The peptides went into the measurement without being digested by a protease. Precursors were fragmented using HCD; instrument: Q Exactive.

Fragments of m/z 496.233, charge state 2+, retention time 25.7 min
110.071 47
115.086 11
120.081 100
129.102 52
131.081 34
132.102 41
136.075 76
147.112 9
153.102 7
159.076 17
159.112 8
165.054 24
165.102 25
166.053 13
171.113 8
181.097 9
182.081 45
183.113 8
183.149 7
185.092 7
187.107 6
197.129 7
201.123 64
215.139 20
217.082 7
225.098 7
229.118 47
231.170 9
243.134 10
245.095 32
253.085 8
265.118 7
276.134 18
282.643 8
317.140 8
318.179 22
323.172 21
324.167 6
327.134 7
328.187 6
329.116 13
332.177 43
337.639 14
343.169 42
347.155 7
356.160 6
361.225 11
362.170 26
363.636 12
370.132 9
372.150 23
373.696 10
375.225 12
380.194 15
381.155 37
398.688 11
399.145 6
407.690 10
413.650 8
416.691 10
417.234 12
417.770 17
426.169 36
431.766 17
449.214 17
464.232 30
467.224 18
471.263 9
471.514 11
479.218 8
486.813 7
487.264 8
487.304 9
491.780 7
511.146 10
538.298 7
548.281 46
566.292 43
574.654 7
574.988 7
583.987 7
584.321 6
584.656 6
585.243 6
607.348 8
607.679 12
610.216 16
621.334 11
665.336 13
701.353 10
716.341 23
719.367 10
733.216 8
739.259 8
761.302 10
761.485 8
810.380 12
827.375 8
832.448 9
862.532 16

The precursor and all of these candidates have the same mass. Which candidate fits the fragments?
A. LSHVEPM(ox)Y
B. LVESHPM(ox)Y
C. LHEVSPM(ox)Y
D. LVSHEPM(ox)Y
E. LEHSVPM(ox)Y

E

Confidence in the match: 0.99
Fragment ions: H immonium (110.071); Y immonium (136.075); y1 (182.081); a2 (215.139); b2 (243.134); y2-CH4SO (265.118); b6-H2O^2 (323.172); internal HSV (324.167); y2 (329.116); b6^2 (332.177); y3-CH4SO (362.170); b3 (380.194); y3 (426.169); b4-H2O (449.214); precursor-CH4SO^2 (464.232); b4 (467.224); a5 (538.298); b5-H2O (548.281); b5 (566.292); b7 (810.380)